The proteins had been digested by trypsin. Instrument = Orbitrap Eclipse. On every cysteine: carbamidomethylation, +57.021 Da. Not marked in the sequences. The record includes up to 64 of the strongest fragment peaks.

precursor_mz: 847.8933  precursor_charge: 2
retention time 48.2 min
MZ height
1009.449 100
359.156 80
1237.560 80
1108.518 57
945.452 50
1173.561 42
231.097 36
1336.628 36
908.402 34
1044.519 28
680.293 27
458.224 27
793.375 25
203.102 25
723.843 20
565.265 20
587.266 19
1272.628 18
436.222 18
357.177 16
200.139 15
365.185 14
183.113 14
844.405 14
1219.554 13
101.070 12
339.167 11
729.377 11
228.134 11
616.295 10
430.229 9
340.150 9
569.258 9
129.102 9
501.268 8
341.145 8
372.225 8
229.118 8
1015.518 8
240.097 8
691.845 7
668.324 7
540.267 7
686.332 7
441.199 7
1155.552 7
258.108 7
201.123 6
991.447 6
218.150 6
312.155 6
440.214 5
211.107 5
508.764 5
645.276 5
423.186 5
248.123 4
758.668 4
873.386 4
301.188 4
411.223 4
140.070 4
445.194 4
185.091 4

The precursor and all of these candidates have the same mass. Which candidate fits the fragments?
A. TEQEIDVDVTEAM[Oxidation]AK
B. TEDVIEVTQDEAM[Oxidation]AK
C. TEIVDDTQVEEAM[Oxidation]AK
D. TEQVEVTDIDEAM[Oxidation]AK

Candidate D: TEQVEVTDIDEAM[Oxidation]AK. Matches (b and y ions) = 7 for A, 8 for B, 7 for C and 16 for D.

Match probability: 0.99
Identified fragments: 218.150 is y2, 365.185 is y3, 436.222 is y4, 565.265 is y5, 680.293 is y6, 793.375 is y7, 908.402 is y8, 1009.449 is y9, 1108.518 is y10, 1237.560 is y11, 1336.628 is y12, 231.097 is b2, 359.156 is b3, 458.224 is b4, 587.266 is b5, 686.332 is b6, 129.102 is y1-H2O, 200.139 is y2-H2O, 201.123 is y2-NH3, 301.188 is y3-CH4SO, 372.225 is y4-CH4SO, 501.268 is y5-CH4SO, 616.295 is y6-CH4SO, 729.377 is y7-CH4SO, 844.405 is y8-CH4SO, 945.452 is y9-CH4SO, 991.447 is y9-H2O, 1044.519 is y10-CH4SO, 1173.561 is y11-CH4SO, 1219.554 is y11-H2O, 1272.628 is y12-CH4SO, 723.843 is y13-H2O++, 341.145 is b3-H2O, 440.214 is b4-H2O, 441.199 is b4-NH3, 569.258 is b5-H2O, 668.324 is b6-H2O, 203.102 is a2, 430.229 is a4, 211.107 is int(VE-H2O), 228.134 is int(QV), 229.118 is int(VE), 240.097 is int(EQ-H2O), 258.108 is int(EQ), 339.167 is int(EQV-H2O), 357.177 is int(EQV), 445.194 is int(EVTD), 101.070 is imm(Q)